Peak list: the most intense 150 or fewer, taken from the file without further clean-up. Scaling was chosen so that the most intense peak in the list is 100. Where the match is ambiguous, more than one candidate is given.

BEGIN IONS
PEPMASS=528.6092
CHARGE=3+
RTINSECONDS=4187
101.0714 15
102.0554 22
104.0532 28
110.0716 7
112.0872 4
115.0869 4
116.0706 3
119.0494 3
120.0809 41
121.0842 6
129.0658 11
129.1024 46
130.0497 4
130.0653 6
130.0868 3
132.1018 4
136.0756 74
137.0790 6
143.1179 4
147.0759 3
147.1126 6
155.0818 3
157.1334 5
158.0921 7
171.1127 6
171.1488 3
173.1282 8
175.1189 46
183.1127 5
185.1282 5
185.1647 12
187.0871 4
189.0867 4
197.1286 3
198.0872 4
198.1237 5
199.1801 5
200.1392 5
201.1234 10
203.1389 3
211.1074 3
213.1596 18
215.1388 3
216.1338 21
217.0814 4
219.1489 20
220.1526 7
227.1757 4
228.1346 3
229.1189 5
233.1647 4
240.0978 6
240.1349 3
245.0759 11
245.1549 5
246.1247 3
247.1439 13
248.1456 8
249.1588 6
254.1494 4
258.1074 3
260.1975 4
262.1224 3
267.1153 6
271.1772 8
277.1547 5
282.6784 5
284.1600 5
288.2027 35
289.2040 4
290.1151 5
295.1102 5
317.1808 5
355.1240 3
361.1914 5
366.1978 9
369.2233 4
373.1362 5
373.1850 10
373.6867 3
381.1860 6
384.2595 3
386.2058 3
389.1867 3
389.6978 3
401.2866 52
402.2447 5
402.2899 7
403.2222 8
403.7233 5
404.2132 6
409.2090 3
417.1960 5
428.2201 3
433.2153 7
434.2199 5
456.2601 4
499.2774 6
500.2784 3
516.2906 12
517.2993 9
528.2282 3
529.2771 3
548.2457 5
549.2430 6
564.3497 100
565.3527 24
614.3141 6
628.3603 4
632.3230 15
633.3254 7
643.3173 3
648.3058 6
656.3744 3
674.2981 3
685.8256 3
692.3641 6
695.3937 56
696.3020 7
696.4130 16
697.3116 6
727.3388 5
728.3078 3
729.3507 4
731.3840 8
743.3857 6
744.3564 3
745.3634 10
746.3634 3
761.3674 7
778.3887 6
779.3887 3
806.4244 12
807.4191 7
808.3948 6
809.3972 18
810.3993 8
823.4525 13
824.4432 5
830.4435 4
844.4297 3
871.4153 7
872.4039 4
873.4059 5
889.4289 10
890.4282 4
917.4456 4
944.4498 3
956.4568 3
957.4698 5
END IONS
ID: SKTSLDEQMYLLR
P(correct): 98%
Close rivals: none
Elemental formula: C68H114N18O23S | Calculated monoisotopic mass: 1582.8025 Da | Error: +2.1 ppm | Backbone bonds with an ion: 10 of 12 | Measured neutral mass: 1582.806 Da | Order not shown by the fragments: S1-K2, L5-D6
Fragment ions:
Q immonium 101.0714
E immonium 102.0554
M immonium 104.0532
R-NH3 immonium 112.0872
Y immonium 136.0756
Y immonium isotope 137.0790
y(1)-NH3 158.0921
int. SL-CO 173.1282
y(1) 175.1189
int. SL-H2O 183.1127
int. TS 189.0867
b(2)-H2O 198.1237
int. LL-CO 199.1801
int. SL 201.1234
b(2) 216.1338
int. DE-CO 217.0814
int. LL 227.1757
int. LD 229.1189
int. EQ-H2O 240.0978
int. DE 245.0759
int. YL-CO 249.1588
int. EQ 258.1074
int. MY-CO 267.1153
y(2)-NH3 271.1772
int. YL 277.1547
y(4)++ 282.6784
y(2) 288.2027
y(2) isotope 289.2040
int. MY 295.1102
b(3) 317.1808
int. DEQ-H2O 355.1240
int. DEQ 373.1362
b(7)++ 381.1860
y(3)-NH3 384.2595
b(4)-H2O 386.2058
y(3) 401.2866
y(3) isotope 402.2899
b(4) 404.2132
int. TSLD 417.1960
y(4) 564.3497
y(4) isotope 565.3527
b(6)-H2O 614.3141
b(6) 632.3230
b(6) isotope 633.3254
y(5) 695.3937
b(7) 761.3674
y(6)-NH3 806.4244
y(6) 823.4525
b(8)-H2O 871.4153
b(8)-NH3 872.4039
b(8)-NH3 isotope 873.4059
b(8) 889.4289
b(8) isotope 890.4282

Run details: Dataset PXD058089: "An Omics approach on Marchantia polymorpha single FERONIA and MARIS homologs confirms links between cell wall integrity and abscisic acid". This one is from Marchantia polymorpha. Conditions of this sample: run type: fraction series; material: thallus with rhizoids; pooled conditions: Tak-1, Tak-2, Mpfer-1, Mpmri-1; extract: strong cation exchange fractionation; fraction: SCX fraction 8. The proteins were cleaved with trypsin. Mass spectrometer: Q Exactive Plus. Fragmentation method: HCD.